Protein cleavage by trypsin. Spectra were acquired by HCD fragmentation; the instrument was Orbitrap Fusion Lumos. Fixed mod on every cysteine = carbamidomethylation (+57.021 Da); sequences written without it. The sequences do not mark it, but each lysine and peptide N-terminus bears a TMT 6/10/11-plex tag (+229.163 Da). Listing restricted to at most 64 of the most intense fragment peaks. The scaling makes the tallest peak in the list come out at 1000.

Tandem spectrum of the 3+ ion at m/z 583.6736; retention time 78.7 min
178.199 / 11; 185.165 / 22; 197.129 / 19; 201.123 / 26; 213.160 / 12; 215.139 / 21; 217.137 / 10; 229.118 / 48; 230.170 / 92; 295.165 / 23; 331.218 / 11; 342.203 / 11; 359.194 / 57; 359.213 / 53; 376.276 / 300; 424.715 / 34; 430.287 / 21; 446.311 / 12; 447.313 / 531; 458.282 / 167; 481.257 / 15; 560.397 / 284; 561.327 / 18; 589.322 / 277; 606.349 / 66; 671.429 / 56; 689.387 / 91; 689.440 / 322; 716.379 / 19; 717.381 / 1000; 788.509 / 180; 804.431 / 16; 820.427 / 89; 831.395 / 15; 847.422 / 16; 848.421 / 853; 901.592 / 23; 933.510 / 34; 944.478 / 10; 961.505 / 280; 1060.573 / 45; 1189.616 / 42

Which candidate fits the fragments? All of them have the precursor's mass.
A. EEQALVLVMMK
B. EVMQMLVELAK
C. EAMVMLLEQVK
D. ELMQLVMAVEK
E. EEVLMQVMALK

B. Match counts for b and y ions: 2 for A, 14 for B, 2 for C, 2 for D and 4 for E.

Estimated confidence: high, 99%
Ions assigned: LV-CO internal = 185.165, VE-CO internal = 201.123, LV internal = 213.160, VE internal = 229.118, intact tag = 230.170, a1 = 331.218, LVE internal = 342.203, b1 = 359.213, y1 = 376.276, a2 = 430.287, y2 = 447.313, b2 = 458.282, y3 = 560.397, a3 = 561.327, b3 = 589.322, y4-H2O = 671.429, a4 = 689.387, y4 = 689.440, b4 = 717.381, y5 = 788.509, a5 = 820.427, b5-NH3 = 831.395, b5 = 848.421, y6 = 901.592, a6 = 933.510, b6-NH3 = 944.478, b6 = 961.505, b7 = 1060.573, b8 = 1189.616